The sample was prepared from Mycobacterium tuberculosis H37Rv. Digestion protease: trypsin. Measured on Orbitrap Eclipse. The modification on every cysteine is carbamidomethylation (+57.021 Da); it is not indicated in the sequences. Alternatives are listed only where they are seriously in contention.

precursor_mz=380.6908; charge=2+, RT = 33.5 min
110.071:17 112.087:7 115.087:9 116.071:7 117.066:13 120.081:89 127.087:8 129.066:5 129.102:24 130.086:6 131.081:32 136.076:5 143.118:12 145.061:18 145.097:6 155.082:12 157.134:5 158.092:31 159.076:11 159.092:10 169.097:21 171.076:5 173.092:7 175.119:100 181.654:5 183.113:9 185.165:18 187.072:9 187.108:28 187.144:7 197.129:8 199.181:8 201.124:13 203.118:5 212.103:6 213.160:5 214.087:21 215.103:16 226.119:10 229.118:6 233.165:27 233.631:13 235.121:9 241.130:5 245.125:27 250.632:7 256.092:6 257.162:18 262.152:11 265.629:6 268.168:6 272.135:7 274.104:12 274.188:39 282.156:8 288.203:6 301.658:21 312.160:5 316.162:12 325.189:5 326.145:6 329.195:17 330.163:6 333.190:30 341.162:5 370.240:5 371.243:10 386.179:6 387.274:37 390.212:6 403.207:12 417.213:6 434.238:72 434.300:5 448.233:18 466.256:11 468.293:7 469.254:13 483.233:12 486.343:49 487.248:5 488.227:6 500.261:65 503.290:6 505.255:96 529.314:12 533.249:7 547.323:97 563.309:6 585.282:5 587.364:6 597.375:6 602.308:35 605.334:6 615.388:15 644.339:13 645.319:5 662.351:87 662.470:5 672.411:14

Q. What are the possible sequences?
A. SAPGWSR
Confidence: 98%

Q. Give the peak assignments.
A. 112.09 imm. R-NH3, 131.08 a2+, 158.09 y1-NH3+, 159.08 b2+, 159.09 imm. W, 175.12 y1+, 226.12 int(APG), 245.13 y2-NH3+, 262.15 y2+, 301.66 y5++, 341.16 int(PGW), 448.23 y3+, 487.25 y4-H2O+, 488.23 y4-NH3+, 505.26 y4+, 585.28 y5-NH3+, 602.31 y5+
Further peaks fit a co-eluting peptide: VDLTASR, 2+, precursor 381.21. Ions: 215.10 b2+, 333.19 y3+, 434.24 y4+, 547.32 y5+, 662.35 y6+